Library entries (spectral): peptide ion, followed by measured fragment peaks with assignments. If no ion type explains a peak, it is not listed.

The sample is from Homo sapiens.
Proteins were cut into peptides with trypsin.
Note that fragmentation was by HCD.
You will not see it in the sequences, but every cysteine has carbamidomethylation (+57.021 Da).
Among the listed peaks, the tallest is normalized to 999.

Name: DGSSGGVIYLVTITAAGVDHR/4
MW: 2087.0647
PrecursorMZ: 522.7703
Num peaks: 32
136.075 999 imm. Y
145.059 155 a2
173.054 148 b2
175.118 149 y1
185.163 124 internal-VI-CO
187.143 447 internal-TI-CO
201.122 157 internal-VT
213.158 88 internal-VI
215.138 276 internal-TI
242.075 106 b3-H2O
249.158 378 internal-IY-CO
277.153 334 internal-IY
312.176 911 y2
327.667 121 y6++
413.710 346 y8++
427.198 140 y3
461.157 94 b6
470.252 175 y9++
520.772 264 y10++
542.215 220 b7-H2O
560.232 220 b7
570.308 200 y11++
583.291 433 y5
626.848 90 y12++
637.293 89 y6-NH3
654.326 450 y6
673.308 152 b8
708.373 101 y13++
725.362 455 y7
826.411 832 y8
939.498 207 y9
1040.546 246 y10
Confidence: secure